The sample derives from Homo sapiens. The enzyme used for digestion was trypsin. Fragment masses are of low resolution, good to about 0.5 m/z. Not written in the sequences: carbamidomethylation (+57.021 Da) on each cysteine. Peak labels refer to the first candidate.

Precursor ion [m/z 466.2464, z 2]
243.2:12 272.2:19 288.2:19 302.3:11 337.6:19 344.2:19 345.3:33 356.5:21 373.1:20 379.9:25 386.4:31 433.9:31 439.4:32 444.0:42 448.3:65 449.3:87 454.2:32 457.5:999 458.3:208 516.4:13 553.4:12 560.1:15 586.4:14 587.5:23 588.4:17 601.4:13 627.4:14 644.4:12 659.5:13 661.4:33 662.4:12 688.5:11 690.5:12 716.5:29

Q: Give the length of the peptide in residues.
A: The peptide is 9 residues long.

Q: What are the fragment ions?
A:
mz,ion
457.5,p-18(2+)
716.5,y6

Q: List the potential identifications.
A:
- AGSEELGLR - probable

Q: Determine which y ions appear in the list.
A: y6.

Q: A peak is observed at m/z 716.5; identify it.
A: It is y6 at m/z 716.5: the last 6 residues (EELGLR), charge 1+.

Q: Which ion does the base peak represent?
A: The signal at m/z 457.5 is annotated p-18(2+): the whole peptide after loss of water.